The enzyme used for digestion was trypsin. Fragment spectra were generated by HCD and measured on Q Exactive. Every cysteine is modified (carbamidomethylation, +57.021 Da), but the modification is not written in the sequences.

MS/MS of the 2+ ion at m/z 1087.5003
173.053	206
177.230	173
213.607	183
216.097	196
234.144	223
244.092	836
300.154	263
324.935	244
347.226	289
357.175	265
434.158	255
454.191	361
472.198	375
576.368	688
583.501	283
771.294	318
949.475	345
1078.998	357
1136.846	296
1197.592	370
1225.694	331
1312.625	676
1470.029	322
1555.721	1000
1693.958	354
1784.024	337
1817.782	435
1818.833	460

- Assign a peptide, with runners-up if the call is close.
  N[+0.9840]GALDFGWDTFDEETKLSK - 98%

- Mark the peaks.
  173.053 (b(2)); 216.097 (a(3)); 234.144 (y(2)); 244.092 (b(3)); 300.154 (internal-ALD); 347.226 (y(3)); 357.175 (b(4)); 454.191 (b(5)-H2O); 472.198 (b(5)); 576.368 (y(5)); 949.475 (y(8)); 1197.592 (y(10)); 1312.625 (y(11)); 1555.721 (y(13))

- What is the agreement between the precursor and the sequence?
  Theoretical m/z = 1087.4998, thus error = +0.4 ppm.

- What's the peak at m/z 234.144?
  The ion y(2) gives the peak at m/z 234.144; it corresponds to the last 2 residues (SK), charge 1+.

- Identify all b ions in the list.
  b2, b3, b4 and b5.

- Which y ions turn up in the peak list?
  y2, y3, y5, y8, y10, y11 and y13.